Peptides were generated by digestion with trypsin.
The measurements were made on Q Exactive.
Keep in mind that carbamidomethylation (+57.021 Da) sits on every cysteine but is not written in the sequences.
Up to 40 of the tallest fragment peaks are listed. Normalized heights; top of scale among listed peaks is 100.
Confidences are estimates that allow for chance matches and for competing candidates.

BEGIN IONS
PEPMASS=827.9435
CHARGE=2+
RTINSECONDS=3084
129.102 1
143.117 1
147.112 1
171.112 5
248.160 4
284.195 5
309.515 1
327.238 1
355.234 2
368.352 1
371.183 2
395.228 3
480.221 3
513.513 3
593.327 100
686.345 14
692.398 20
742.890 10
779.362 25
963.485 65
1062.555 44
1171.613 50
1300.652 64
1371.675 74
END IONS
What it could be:
1. VALAENDLHVPTFTK | 99%
Precursor error: -0.1 ppm
Explained intensity: 94%
Cleavages seen: 9 of 14
Peak identities: 129.102 y1-H2O; 143.117 a2; 147.112 y1; 171.112 b2; 248.160 y2; 284.195 b3; 327.238 a4; 355.234 b4; 395.228 y3; 480.221 int(NDLH); 593.327 y5; 686.345 y12++; 692.398 y6; 742.890 y13++; 963.485 b9; 1062.555 b10; 1171.613 y10; 1300.652 y11; 1371.675 y12